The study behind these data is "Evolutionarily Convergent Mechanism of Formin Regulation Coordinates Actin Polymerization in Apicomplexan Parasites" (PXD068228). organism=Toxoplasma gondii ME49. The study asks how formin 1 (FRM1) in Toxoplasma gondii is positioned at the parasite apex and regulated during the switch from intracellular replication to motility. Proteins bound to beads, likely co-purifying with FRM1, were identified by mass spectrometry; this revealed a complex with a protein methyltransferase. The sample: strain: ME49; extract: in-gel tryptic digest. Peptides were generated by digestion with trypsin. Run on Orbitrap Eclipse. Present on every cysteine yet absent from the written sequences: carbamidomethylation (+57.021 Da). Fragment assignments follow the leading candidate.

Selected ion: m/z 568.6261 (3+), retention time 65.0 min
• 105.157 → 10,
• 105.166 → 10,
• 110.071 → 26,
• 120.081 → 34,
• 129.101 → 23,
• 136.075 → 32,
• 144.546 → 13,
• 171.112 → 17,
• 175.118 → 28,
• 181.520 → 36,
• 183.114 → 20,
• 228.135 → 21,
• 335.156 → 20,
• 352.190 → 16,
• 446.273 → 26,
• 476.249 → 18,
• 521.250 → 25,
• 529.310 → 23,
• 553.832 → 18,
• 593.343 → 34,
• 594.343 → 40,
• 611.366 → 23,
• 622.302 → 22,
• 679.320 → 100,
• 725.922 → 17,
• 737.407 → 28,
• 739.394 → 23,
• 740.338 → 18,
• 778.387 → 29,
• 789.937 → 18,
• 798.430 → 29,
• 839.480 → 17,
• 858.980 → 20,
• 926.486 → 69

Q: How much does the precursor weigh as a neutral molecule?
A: 1702.856 Da; that is (m/z − 1.00728) times 3.

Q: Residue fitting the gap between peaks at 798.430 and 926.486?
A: Observed 128.056, residue mass 128.059, matched to glutamine (Q).

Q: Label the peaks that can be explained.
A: {"175.118": "y1", "335.156": "y2", "521.250": "y4", "622.302": "y5", "679.320": "y6", "778.387": "y7", "228.135": "b2", "798.430": "b6", "926.486": "b7"}

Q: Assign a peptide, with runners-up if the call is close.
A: LNLRWDQVGTSVCR
Confidence: 99%
Close rivals: none